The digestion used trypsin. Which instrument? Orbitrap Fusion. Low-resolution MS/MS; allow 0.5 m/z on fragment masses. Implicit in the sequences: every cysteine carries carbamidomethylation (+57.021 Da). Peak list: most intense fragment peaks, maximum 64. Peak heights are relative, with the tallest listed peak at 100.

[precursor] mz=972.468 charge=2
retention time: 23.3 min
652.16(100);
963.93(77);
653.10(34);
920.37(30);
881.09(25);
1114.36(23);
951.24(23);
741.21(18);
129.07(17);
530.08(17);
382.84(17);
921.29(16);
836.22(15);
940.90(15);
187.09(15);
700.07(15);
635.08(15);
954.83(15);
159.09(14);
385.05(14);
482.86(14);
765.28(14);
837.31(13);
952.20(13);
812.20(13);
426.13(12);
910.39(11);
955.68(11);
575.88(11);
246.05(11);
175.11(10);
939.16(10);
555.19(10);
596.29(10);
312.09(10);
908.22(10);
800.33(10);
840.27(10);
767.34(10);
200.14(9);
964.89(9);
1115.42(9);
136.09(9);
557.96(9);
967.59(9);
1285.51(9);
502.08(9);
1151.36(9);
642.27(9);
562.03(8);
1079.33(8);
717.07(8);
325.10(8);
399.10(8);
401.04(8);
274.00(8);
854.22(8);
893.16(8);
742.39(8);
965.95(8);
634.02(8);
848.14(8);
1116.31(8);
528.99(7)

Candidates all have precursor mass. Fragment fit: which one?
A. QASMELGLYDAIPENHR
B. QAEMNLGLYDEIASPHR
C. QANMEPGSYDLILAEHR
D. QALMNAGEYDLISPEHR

QASMELGLYDAIPENHR (A).

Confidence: 99%
Annotated peaks: 175.11 y1; 312.09 y2; 401.04 b4-NH3; 426.13 y3; 528.99 b5-H2O; 530.08 b5-NH3; 555.19 y4; 652.16 y5; 653.10 y5+i; 700.07 b7-NH3; 717.07 b7; 765.28 y6; 812.20 b8-H2O; 836.22 y7; 951.24 y8; 952.20 y8+i; 1114.36 y9; 1115.42 y9+i; 1151.36 a11